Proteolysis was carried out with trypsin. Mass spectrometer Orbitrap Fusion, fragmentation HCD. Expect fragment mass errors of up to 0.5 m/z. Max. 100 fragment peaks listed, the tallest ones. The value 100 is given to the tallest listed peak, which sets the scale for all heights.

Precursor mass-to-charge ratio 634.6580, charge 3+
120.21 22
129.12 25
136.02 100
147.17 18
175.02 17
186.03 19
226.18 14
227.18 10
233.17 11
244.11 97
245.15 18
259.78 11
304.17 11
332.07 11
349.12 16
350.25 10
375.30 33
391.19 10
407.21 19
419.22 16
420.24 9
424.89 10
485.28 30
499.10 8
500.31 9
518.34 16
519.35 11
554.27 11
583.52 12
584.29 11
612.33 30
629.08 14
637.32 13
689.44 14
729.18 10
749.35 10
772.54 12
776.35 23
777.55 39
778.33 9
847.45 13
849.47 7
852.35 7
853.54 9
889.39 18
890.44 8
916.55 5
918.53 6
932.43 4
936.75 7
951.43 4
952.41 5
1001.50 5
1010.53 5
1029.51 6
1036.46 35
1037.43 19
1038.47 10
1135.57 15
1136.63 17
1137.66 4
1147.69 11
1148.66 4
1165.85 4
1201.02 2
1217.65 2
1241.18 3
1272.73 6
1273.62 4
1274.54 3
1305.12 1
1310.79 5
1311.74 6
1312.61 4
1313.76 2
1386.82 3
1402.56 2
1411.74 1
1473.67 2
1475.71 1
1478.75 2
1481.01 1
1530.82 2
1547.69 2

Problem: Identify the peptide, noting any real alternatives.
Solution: QGYPALHVFSTFFYPK 0.99

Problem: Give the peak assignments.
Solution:
ion	m/z
y(1)-H2O	129.12
immonium Y	136.02
y(1)	147.17
b(3)++	175.02
b(2)	186.03
y(2)-H2O	226.18
y(2)	244.11
b(3)-NH3	332.07
b(3)	349.12
b(7)-H2O++	375.30
y(3)	407.21
b(8)-H2O++ or y(10)+++	424.89
y(4)	554.27
b(6)-H2O	612.33
y(10)++	637.32
y(12)++	729.18
b(7)-H2O	749.35
y(13)++	777.55
b(8)-NH3	849.47
y(7)	889.39
y(7) isotope	890.44
y(8)	1036.46
y(8) isotope	1037.43
y(9)	1135.57
y(10)	1272.73
y(10) isotope	1273.62
b(13)-NH3	1478.75

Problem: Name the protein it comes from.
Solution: Sentrin-specific protease 2 (SENP2, Q9HC62), residues 430 to 445.

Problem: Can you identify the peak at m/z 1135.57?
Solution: You are looking at y(9) at m/z 1135.57, which corresponds to the last 9 residues (VFSTFFYPK), charge 1+.

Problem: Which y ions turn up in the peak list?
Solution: y1, y2, y3, y4, y7, y8, y9, y10, y12 and y13.

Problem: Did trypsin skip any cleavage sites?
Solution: Zero missed sites.